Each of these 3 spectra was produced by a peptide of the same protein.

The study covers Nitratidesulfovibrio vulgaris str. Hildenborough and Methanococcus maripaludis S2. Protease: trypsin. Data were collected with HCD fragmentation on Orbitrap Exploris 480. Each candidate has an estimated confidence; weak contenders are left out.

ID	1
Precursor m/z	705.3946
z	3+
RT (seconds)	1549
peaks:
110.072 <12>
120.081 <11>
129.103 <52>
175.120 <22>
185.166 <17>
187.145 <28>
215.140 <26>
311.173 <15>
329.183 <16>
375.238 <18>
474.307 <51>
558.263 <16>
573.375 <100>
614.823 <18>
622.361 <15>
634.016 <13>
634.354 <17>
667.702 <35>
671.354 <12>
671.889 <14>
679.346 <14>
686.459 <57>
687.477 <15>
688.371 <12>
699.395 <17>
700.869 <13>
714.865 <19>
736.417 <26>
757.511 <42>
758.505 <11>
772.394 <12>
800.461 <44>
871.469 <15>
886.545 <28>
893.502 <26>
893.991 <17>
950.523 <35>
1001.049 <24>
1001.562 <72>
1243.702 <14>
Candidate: ITNWKEVGGKDEAIVVISR
Confidence in the match: 99%
Peak annotations: y1 = 175.120, y3 = 375.238, y4 = 474.307, y5 = 573.375, y6 = 686.459, y8 = 886.545, y9 = 1001.562, y12 = 1243.702, y12²⁺ = 622.361, y13²⁺ = 671.889, y14²⁺ = 736.417, y15²⁺ = 800.461, y16²⁺ = 893.502, y17²⁺ = 950.523, y17³⁺ = 634.016, y18²⁺ = 1001.049, y18³⁺ = 667.702, b2 = 215.140, b3 = 329.183, b6 = 772.394, b7 = 871.469, b11²⁺ = 614.823, b12²⁺ = 679.346, b13²⁺ = 714.865, b3-H2O = 311.173, a2 = 187.145, parent-H2O³⁺ = 699.395, y17³⁺ 13C = 634.354

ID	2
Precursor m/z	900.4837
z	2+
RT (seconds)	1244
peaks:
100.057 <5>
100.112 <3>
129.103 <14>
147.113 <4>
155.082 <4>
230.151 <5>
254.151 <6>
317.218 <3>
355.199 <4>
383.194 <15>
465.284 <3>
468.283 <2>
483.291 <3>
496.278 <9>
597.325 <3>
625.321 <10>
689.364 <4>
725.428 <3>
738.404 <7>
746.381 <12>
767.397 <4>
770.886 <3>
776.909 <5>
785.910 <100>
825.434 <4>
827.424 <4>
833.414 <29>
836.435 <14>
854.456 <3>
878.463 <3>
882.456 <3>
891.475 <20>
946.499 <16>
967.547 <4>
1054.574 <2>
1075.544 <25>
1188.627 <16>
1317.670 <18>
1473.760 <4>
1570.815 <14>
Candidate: KTPGVEIEISGGGSGNGIK
Confidence in the match: 99%
Peak annotations: y1 = 147.113, y3 = 317.218, y8 = 689.364, y9 = 746.381, y10 = 833.414, y11 = 946.499, y12 = 1075.544, y13 = 1188.627, y14 = 1317.670, y16 = 1473.760, y17 = 1570.815, y17²⁺ = 785.910, y18²⁺ = 836.435, b2 = 230.151, b5 = 483.291, b7 = 725.428, b8 = 854.456, b9 = 967.547, b10 = 1054.574, b17²⁺ = 770.886, b18²⁺ = 827.424, y1-H2O = 129.103, y17-H2O²⁺ = 776.909, b5-H2O = 465.284, parent-H2O²⁺ = 891.475, int PG = 155.082, int PGV = 254.151, int TPGV = 355.199, int PGVE = 383.194, int PGVEI = 496.278, int PGVEIE = 625.321

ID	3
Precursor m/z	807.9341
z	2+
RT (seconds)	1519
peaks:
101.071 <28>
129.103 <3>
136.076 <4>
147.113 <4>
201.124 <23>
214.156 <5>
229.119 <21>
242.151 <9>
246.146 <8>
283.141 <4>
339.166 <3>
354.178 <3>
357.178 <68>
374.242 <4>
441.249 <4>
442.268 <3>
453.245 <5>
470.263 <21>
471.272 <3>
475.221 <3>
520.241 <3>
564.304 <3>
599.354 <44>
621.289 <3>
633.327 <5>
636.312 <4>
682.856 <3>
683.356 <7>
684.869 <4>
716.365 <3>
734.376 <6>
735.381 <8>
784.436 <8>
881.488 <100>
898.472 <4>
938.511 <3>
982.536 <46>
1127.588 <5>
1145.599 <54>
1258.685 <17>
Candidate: DLQIYTPGQPQGAVK
Confidence in the match: 99%
Peak annotations: y1 = 147.113, y4 = 374.242, y6 = 599.354, y8 = 784.436, y9 = 881.488, y9²⁺ = 441.249, y10 = 982.536, y11 = 1145.599, y12 = 1258.685, b2 = 229.119, b3 = 357.178, b4 = 470.263, b5 = 633.327, b6 = 734.376, y1-H2O = 129.103, y11-H2O = 1127.588, y13-H2O²⁺ = 684.869, b3-H2O = 339.166, b6-H2O = 716.365, a2 = 201.124, a4 = 442.268, int LQ-CO = 214.156, int LQ = 242.151, int PGQ = 283.141, int QPQ = 354.178, int PQGAV = 453.245, Q immonium = 101.071, Y immonium = 136.076

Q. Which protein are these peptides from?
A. Phosphate-binding protein (pstS, Q728X5, Nitratidesulfovibrio vulgaris).

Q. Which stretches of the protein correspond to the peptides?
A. KTPGVEIEISGGGSGNGIK (48-66), ITNWKEVGGKDEAIVVISR (133-151), DLQIYTPGQPQGAVK (232-246).

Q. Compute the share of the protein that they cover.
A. The protein has 270 residues and they cover 53 of them (20%).